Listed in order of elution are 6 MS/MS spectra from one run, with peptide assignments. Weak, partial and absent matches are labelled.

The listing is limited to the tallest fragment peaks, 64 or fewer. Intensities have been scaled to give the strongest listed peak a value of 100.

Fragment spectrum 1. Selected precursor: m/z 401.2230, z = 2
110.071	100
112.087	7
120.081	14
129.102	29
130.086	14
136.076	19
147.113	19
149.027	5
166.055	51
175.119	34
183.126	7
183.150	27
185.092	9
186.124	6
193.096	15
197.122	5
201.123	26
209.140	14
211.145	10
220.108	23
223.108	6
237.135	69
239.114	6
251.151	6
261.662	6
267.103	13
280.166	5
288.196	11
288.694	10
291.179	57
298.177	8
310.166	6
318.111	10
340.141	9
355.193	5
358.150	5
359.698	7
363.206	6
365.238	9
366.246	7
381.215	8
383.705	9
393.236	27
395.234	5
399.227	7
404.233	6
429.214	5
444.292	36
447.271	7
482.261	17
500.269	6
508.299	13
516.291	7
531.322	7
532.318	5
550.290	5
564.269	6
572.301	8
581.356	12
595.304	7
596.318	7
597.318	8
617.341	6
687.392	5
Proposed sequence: unknown

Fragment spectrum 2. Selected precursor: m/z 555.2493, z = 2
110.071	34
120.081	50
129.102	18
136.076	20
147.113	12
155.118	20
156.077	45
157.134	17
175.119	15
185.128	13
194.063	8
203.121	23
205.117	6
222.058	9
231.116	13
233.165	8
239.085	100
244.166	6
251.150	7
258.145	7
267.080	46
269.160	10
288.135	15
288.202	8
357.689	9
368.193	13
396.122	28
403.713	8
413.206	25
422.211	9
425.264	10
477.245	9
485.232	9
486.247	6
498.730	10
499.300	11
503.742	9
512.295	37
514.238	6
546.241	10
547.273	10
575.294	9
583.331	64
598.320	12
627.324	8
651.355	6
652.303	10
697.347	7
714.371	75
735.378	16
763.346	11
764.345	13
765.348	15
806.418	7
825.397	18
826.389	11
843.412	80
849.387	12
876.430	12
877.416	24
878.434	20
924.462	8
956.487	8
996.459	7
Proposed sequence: not identified

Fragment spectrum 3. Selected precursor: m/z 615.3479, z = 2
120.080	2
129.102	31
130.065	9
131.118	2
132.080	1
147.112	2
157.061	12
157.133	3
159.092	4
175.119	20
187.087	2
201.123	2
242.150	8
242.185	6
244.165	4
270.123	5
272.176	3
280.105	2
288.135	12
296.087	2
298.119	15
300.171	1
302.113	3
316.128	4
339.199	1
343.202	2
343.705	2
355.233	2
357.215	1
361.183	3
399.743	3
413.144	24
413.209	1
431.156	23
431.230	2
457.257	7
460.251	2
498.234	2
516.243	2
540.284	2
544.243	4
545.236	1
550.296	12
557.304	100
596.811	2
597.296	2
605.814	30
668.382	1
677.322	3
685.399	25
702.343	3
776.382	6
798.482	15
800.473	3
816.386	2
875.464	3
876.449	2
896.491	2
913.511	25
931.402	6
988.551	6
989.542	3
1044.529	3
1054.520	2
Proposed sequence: LQLVVESSAQR
How sure: 70%
Other candidates: none of these [30%]
Ion assignments: y1 (175.119) | y6 (677.322) | y7 (776.382) | y8 (875.464) | y9 (988.551) | b2 (242.150) | b3 (355.233) | y10-NH3^2 (550.296)
Further peaks fit a co-eluting peptide: EWDLKPVADR/2 at m/z 614.82, with b2 (316.128) | y3 (361.183) | b3 (431.156) | y4 (460.251) | b4 (544.243) | y5 (557.304) | y6 (685.399) | y7 (798.482) | y8 (913.511) | b9 (1054.520)

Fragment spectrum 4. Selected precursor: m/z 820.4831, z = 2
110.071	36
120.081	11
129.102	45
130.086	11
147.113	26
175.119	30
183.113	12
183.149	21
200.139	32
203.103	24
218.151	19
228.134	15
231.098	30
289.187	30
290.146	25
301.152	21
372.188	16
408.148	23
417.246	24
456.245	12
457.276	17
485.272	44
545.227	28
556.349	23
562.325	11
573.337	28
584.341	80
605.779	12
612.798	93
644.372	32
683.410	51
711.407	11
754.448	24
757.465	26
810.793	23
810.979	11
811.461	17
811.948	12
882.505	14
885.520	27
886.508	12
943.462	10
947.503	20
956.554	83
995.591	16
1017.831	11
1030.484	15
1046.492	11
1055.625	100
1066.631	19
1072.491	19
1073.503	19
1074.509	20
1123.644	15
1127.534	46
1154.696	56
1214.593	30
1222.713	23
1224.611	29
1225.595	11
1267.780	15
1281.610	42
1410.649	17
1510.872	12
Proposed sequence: KGDALVVAQLAGVQAAK at M+1
How sure: 90%
Other candidates: none in contention
Chemical formula: C72H127N21O22
Ion assignments: y1 (147.113) | y2 (218.151) | y3 (289.187) | y4 (417.246) | y6 (573.337) | y7 (644.372) | y8 (757.465) | y9 (885.520) | y10 (956.554) | y11 (1055.625) | y12 (1154.696) | y13 (1267.780) | y16 (1510.872) | b3 (301.152) | b4 (372.188) | b5 (485.272) | b6 (584.341) | b7 (683.410) | b8 (754.448) | b9 (882.505) | b10 (995.591) | b11 (1066.631) | b12 (1123.644) | b12^2 (562.325) | b13 (1222.713) | b15^2 (711.407) | y1-H2O (129.102) | y1-NH3 (130.086) | y2-H2O (200.139) | a5 (457.276) | a6 (556.349) | precursor-H2O^2 (810.979) | precursor-NH3^2 (811.461) | int(VQ) (228.134)

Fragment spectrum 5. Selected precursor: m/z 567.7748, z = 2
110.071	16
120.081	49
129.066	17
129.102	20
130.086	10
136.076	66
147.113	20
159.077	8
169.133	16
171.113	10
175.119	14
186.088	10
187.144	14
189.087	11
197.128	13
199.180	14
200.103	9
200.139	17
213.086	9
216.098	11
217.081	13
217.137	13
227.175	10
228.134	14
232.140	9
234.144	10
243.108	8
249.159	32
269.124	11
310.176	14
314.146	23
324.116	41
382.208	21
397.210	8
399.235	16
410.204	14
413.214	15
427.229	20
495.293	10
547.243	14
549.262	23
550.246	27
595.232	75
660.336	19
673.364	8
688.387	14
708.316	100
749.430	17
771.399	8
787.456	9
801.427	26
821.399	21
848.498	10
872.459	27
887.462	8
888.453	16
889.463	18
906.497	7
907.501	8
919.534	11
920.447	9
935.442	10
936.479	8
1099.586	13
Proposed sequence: not identified

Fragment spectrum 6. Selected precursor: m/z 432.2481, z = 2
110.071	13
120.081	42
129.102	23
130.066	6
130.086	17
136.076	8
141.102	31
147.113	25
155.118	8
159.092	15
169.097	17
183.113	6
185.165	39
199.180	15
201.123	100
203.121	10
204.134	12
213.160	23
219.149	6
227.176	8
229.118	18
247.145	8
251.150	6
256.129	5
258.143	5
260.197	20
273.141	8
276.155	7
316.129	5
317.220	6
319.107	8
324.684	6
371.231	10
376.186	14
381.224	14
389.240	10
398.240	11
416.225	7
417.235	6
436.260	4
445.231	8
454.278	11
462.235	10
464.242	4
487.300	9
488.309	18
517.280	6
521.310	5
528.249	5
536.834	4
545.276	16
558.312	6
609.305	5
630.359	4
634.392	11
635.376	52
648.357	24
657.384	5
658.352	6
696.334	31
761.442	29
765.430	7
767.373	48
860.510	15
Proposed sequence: DLFVELK
How sure: 80%
Other candidates: none of these [20%]
Ion assignments: y1 (147.113) | y2 (260.197) | y3 (389.240) | y4 (488.309) | y5 (635.376) | b2 (229.118) | b3 (376.186) | y1-H2O (129.102) | y1-NH3 (130.086) | y3-H2O (371.231) | a2 (201.123) | immonium F (120.081)
Further peaks fit a co-eluting peptide: VMLFGLGK/2 at m/z 432.76, with y2 (204.134) | y3 (317.220) | y5 (521.310) | y6 (634.392) | y7 (765.430)

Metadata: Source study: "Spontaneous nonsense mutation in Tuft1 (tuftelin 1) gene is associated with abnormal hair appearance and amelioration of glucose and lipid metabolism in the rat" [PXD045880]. Sample organism: Rattus norvegicus. The study asks how a spontaneous nonsense mutation in the Tuft1 gene, found in the BXH6 recombinant inbred rat strain, affects glucose and lipid metabolism. Liver proteomes of four wild-type and four Tuft1 mutant BXH6 rats were compared by label-free DDA proteomics. Sample conditions: strain: BXH6 recombinant inbred; material: liver; genotype: Tuft1 nonsense mutant. Proteins were proteolysed with trypsin. Instrument used: Orbitrap Exploris 480. Fragmentation used: HCD.